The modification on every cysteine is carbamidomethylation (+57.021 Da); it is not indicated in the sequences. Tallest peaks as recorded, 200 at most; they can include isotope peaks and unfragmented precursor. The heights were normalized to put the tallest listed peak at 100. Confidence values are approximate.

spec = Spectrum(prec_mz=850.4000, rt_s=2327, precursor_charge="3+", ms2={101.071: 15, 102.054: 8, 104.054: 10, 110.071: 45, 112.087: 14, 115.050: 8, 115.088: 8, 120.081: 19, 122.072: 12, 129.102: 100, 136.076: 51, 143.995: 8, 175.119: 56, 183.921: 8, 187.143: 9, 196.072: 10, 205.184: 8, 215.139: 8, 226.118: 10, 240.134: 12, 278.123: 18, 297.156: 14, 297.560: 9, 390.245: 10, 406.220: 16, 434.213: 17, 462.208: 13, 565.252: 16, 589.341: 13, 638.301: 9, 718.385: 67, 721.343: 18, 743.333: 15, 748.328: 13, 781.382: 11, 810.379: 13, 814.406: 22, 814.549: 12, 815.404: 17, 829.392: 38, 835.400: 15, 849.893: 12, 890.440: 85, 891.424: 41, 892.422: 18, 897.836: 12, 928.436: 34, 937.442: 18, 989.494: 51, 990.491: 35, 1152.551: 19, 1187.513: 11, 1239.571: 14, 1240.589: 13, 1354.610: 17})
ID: [Acetyl]-HQGVMVGMGQKDSYVGDEAQSKR [90%]
Monoisotopic mass: 2548.1799 Da; Error: -0.7 ppm; Intensity explained: 50%; Backbone bonds with an ion: 10 of 22; Residues whose order the peaks leave open: H1-V6, G7-K11, G16-D17, A19-Q20, S21-K22
Annotation:
| m/z | ion |
|---|---|
| 101.071 | imm Q |
| 102.054 | imm E |
| 104.054 | imm M |
| 110.071 | imm H |
| 112.087 | imm R-NH3 |
| 136.076 | imm Y |
| 175.119 | y1 |
| 390.245 | y3 |
| 589.341 | y5 |
| 718.385 | y6 |
| 890.440 | y8 |
| 891.424 | y16-NH3(2+) |
| 928.436 | y17(2+) |
| 989.494 | y9 |
| 990.491 | y9+i |
| 1152.551 | y10 |
| 1239.571 | y11 |
| 1354.610 | y12 |

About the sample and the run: The biological material was derived from Homo sapiens. Sample conditions: material: primary fibroblasts; treatment: untreated control; extract: nuclear protein fraction; method: LC-MS/MS Q Exactive, data-dependent, label-free. Protein cleavage by trypsin. Peptide fragmentation: HCD.